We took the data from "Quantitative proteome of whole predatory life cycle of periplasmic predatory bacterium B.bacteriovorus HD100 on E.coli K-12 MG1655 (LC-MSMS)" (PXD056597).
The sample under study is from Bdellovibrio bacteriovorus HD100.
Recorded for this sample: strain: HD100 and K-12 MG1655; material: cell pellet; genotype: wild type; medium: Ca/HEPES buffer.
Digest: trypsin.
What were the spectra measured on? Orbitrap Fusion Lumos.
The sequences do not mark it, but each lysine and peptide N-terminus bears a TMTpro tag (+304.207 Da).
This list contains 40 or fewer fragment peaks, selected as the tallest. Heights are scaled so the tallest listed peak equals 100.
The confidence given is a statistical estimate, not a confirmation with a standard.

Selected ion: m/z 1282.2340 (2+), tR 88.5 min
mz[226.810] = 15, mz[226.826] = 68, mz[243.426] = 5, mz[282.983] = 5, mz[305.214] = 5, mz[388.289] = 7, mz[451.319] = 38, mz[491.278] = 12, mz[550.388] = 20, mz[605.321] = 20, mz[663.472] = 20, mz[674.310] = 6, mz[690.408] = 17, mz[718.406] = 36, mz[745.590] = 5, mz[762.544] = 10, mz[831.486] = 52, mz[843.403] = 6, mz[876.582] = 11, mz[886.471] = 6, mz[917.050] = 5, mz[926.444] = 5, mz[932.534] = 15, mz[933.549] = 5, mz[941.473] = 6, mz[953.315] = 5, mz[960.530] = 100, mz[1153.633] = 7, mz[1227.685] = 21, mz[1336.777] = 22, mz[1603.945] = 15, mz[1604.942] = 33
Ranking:
1) GENILEPGLPESFNVLVK (99%)
Modified residues: only the fixed ones | Formula: C105[13C]14H193N23[15N]4O34 | Calculated mass: 2562.4554 Da | Precursor error: -0.8 ppm | Protein match: DNA-directed RNA polymerase subunit beta (rpoB, Q6MJ09) | Organism: Bdellovibrio bacteriovorus
Annotation:
mz,ion
960.530,b_6
831.486,b_5
451.319,y_1
718.406,b_4
1336.777,y_9
1227.685,b_9
605.321,b_3
550.388,y_2
663.472,y_3
690.408,a_4
1603.945,y_12
932.534,a_6
491.278,b_2
876.582,y_5
762.544,y_4
674.310,int(PESFNV)
305.214,tag ion